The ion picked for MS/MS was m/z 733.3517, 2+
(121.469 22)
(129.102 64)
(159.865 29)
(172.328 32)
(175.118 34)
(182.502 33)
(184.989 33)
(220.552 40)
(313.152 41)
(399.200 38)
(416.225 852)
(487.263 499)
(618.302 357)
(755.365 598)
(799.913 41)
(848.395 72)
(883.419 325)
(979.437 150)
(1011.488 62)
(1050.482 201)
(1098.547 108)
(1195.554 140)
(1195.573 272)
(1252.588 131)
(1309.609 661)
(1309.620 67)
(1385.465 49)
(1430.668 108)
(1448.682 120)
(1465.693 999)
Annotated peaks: 175.12 (y1), 416.23 (y4), 487.26 (y5), 618.30 (y6), 755.37 (y7), 883.42 (y8), 1011.49 (y9), 1195.55 (y11), 1252.59 (y12), 1309.61 (y13), 848.40 (b9), 979.44 (b10), 1050.48 (b11), 399.20 (y4-NH3), 129.10 (a2), 1465.69 (prec), 313.15 (int. PSQ)
Peptide call: GVGGPSQQHMAPGSR (99%)
Elemental formula: C59H96N22O20S
Theoretical neutral mass: 1464.6892 Da
Matched intensity: 85%
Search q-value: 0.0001
Source protein: Sm protein B (LOC118273054, A0A2H1VQ91)
Residues: 129-143
Order taken from the database: G1-V2, P5-S6, P12-S14

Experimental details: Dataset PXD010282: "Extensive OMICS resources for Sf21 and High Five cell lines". Organisms in this study: Spodoptera frugiperda and Trichoplusia ni. Experimental condition: strain: High Five; material: cells; extract: tryptic peptides, high pH reversed-phase prefractionated; method: MaxQuant Andromeda peak list, HCD FTMS. Proteins were cut into peptides with trypsin. Processing: isotope clusters collapsed and converted to charge 1; other peaks left as measured.